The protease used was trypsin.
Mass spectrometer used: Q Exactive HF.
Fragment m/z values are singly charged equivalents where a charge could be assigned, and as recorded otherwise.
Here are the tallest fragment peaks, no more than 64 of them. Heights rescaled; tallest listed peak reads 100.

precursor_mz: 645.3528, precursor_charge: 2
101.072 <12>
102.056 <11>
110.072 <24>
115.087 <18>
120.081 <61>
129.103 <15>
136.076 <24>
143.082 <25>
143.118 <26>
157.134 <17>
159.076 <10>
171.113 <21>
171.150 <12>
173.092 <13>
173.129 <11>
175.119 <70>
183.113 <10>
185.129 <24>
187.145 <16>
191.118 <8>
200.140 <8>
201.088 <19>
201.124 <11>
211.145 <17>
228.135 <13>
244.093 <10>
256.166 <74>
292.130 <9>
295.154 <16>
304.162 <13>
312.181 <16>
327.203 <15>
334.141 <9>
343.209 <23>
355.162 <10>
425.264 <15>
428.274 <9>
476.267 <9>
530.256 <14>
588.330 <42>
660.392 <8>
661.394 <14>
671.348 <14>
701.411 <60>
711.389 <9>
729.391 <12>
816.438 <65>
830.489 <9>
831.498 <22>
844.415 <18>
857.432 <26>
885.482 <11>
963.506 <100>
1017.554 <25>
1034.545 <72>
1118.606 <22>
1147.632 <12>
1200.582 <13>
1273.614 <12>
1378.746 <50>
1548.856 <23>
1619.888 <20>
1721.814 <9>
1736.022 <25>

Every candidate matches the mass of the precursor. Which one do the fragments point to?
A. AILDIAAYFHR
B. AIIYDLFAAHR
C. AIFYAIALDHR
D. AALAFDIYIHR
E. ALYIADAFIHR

The answer is AALAFDIYIHR, option D.

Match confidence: confident
Peak assignments: imm(H) at 110.07, a2 at 115.09, imm(F) at 120.08, imm(Y) at 136.08, b2 at 143.08, int AL-CO at 157.13, y1 at 175.12, int AL at 185.13, b3 at 256.17, y2-NH3 at 295.15, y2 at 312.18, b4 at 327.20, int AFD at 334.14, y3 at 425.26, y4 at 588.33, y5 at 701.41, y6 at 816.44, y7 at 963.51, y8 at 1034.55, y9 at 1147.63